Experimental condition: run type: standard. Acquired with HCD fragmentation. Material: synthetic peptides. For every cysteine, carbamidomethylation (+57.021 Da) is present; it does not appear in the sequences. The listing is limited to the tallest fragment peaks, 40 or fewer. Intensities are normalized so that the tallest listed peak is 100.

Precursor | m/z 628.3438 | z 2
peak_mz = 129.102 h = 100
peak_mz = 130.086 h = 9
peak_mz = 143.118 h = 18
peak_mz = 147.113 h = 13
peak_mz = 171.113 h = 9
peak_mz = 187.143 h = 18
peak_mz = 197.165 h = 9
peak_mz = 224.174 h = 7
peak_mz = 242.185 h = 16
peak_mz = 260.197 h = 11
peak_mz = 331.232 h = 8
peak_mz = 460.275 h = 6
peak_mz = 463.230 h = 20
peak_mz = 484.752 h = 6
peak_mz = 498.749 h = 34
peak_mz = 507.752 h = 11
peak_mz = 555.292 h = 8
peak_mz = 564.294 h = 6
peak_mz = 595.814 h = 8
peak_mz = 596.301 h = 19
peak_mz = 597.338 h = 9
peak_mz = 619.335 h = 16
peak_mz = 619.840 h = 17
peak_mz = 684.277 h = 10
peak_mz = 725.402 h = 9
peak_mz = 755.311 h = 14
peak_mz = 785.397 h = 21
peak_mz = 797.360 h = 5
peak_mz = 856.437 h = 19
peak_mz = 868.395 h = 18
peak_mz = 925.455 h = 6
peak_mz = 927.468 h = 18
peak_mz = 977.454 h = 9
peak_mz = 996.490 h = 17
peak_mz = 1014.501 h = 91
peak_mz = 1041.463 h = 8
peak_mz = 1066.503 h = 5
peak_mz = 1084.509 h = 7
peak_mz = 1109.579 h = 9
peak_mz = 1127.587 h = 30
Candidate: KLSAAGMHEALK - 0.99
Matched intensity: 74% | Measured neutral mass: 1254.673 Da | Order taken from the database: G6-M7
Peaks accounted for: 147.11 y1, 260.20 y2, 331.23 y3, 460.28 y4, 597.34 y5, 785.40 y7, 856.44 y8, 927.47 y9, 1014.50 y10, 507.75 y10²⁺, 1127.59 y11, 564.29 y11²⁺, 242.19 b2, 925.46 b9, 463.23 b9²⁺, 996.49 b10, 498.75 b10²⁺, 1109.58 b11, 555.29 b11²⁺, 129.10 y1-H2O, 130.09 y1-NH3, 224.17 b2-H2O, 619.34 prec-H2O²⁺, 619.84 prec-H2O²⁺+i